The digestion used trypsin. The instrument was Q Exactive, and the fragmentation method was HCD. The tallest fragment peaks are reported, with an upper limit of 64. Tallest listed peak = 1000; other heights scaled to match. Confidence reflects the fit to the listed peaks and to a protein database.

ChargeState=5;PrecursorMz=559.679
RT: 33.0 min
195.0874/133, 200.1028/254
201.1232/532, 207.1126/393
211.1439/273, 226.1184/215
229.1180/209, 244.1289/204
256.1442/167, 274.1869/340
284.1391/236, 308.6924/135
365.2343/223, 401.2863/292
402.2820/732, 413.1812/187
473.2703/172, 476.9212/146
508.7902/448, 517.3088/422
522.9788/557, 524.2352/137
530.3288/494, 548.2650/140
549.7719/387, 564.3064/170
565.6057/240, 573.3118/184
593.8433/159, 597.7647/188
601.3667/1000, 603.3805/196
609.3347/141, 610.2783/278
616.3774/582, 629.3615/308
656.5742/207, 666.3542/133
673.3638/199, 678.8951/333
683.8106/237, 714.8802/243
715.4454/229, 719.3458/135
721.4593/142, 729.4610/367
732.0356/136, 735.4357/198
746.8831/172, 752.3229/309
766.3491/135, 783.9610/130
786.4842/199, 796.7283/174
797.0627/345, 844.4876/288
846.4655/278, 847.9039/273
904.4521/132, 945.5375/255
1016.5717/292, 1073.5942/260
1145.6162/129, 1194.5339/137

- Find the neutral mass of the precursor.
  2793.359 Da, calculated as (m/z − 1.00728) × 5.

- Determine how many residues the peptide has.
  The peptide is 24 residues long.

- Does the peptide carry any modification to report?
  No, there is none to report.

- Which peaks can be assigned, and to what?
  401.2863 y3 +ILR; 530.3288 y4 +E; 601.3667 y5 +A; 729.4610 y6 +K; 365.2343 y6(2+); 844.4876 y7 +D; 945.5375 y8 +T; 473.2703 y8(2+); 1016.5717 y9 +A; 508.7902 y9(2+); 1145.6162 y10 +E; 573.3118 y10(2+); 666.3542 y11(2+) +W; 714.8802 y12(2+) +P; 476.9212 y12(3+); 732.0356 y18(3+); 796.7283 y20(3+) +GH; 244.1289 b3 +TAA; 610.2783 b11(2+); 683.8106 b12(2+) +F; 564.3064 y10-18(2+); 226.1184 b3-18; 413.1812 int PWE; 797.0627 y20(3+) M+1

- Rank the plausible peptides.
  TAAYGHFGREEFPWEATDKAEILR
Assignment confidence: 99%
Other candidates: n/a

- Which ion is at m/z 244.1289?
  m/z 244.1289 represents b3, namely the first 3 residues (TAA), charge 1+.

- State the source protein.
  S-adenosylmethionine synthase (metK, B6EMV8), residues 355 to 378.

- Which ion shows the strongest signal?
  m/z: 601.3667 | Ion: y5 | Description: the last 5 residues (AEILR), charge 1+